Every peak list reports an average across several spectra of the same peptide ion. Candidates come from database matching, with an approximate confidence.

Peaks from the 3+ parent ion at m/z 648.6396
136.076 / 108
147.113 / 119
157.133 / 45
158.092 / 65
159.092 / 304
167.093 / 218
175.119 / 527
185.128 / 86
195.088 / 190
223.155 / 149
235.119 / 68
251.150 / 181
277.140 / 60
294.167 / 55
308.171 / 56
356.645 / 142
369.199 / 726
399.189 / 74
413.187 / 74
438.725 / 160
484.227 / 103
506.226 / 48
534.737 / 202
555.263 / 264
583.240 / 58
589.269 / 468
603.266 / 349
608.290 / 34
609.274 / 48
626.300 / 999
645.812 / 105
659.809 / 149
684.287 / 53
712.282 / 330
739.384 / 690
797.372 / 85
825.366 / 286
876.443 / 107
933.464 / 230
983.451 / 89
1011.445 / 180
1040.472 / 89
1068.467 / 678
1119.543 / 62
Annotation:
| m/z | ion |
|---|---|
| 175.119 | y1 +R |
| 369.199 | y3 +GH |
| 484.227 | y4 +D |
| 555.263 | y5 +A |
| 626.300 | y6 +A |
| 739.384 | y7 +L |
| 876.443 | y8 +H |
| 438.725 | y8 2+ |
| 933.464 | y9 +G |
| 1119.543 | y10 +W |
| 294.167 | b2 +HR |
| 583.240 | b4 +C(cam)E |
| 712.282 | b5 +E |
| 356.645 | b5 2+ |
| 825.366 | b6 +I |
| 413.187 | b6 2+ |
| 1011.445 | b7 +W |
| 506.226 | b7 2+ |
| 1068.467 | b8 +G |
| 534.737 | b8 2+ |
| 603.266 | b9 2+ +H |
| 659.809 | b10 2+ +L |
| 158.092 | y1-NH3 |
| 608.290 | y6-H2O |
| 609.274 | y6-NH3 |
| 277.140 | b2-NH3 |
| 684.287 | a5 |
| 797.372 | a6 |
| 983.451 | a7 |
| 1040.472 | a8 |
| 157.133 | int LA-CO |
| 167.093 | int GH-CO |
| 185.128 | int LA |
| 195.088 | int GH |
| 223.155 | int HL-CO |
| 251.150 | int HL |
| 308.171 | int GHL |
| 159.092 | imm W |
Rank 1: HRC(cam)EEIWGHLAADGHR
Probability: 99%
PTMs: carbamidomethylation on C3; Intensity explained: 90%; Residues the ladder does not order: H1-R2, C3-E4, G14-H15

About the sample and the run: Sample source (organism): Escherichia coli. Ion dissociation was performed by HCD.